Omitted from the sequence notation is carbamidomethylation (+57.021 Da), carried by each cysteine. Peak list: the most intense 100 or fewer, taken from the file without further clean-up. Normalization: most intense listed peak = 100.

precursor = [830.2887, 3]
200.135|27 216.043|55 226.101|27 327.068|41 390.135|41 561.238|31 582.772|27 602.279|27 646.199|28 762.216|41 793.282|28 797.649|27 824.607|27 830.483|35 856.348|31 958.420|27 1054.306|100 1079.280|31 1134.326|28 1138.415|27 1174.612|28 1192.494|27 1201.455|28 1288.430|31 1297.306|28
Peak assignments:
* 390.135 = y2
* 762.216 = y4
* 1054.306 = y6
* 200.135 = b2
* 958.420 = b8
* 561.238 = b9++
* 1192.494 = b10
* 824.607 = prec-NH3+++
Candidates: {"KASNKY[Phospho]GEYAY[Phospho]YEY[Phospho]EY[Phospho]K": "15%", "KASNKY[Phospho]GEYAY[Phospho]Y[Phospho]EYEY[Phospho]K": "10%", "KAS[Phospho]NKYGEYAY[Phospho]YEY[Phospho]EY[Phospho]K": "5%", "KASNKYGEY[Phospho]AY[Phospho]YEY[Phospho]EY[Phospho]K": "5%"}
Precursor neutral mass: 2487.844 Da

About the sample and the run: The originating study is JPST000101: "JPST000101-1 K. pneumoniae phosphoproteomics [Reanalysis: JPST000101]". The biological material was derived from Klebsiella pneumoniae. Sample details: extract: phosphopeptide enrichment. Proteins were proteolysed with trypsin. For these measurements the instrument was TripleTOF 5600.